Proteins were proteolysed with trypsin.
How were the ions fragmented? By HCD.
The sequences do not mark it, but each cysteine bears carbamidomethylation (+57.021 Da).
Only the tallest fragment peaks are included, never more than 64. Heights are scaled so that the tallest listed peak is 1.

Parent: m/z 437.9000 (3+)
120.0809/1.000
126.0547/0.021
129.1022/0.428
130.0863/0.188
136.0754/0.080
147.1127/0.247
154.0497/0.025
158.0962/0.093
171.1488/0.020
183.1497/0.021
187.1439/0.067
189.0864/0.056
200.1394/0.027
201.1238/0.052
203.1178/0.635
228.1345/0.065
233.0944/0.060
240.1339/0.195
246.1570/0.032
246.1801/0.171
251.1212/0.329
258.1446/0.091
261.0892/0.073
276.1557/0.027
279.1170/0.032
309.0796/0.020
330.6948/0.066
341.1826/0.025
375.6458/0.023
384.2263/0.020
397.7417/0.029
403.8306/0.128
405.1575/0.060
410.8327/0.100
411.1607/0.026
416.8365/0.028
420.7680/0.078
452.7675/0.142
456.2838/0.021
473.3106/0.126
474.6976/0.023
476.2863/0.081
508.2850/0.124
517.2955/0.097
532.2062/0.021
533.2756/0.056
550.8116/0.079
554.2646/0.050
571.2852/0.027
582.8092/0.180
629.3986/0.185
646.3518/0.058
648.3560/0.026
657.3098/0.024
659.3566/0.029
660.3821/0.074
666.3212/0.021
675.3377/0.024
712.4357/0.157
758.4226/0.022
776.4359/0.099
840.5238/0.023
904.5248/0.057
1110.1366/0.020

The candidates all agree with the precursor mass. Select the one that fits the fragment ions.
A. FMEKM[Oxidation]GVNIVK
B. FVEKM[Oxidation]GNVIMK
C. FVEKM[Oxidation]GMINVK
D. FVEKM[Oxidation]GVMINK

A

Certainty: 99%
Interpreted peaks:
147.1127,y1 +K
246.1801,y2 +V
473.3106,y4 +NI
629.3986,y6 +GV
776.4359,y7 +M[Oxidation]
904.5248,y8 +K
452.7675,y8 2+
517.2955,y9 2+ +E
582.8092,y10 2+ +M
279.1170,b2 +FM
129.1022,y1-H2O
130.0863,y1-NH3
456.2838,y4-NH3
712.4357,y7-CH4SO
420.7680,y8-CH4SO 2+
508.2850,y9-H2O 2+
550.8116,y10-CH4SO 2+
251.1212,a2
200.1394,int. NI-CO
228.1345,int. NI
233.0944,int. ME-CO
240.1339,int. EK-H2O
258.1446,int. EK
261.0892,int. ME
384.2263,int. GVNI
120.0809,immonium F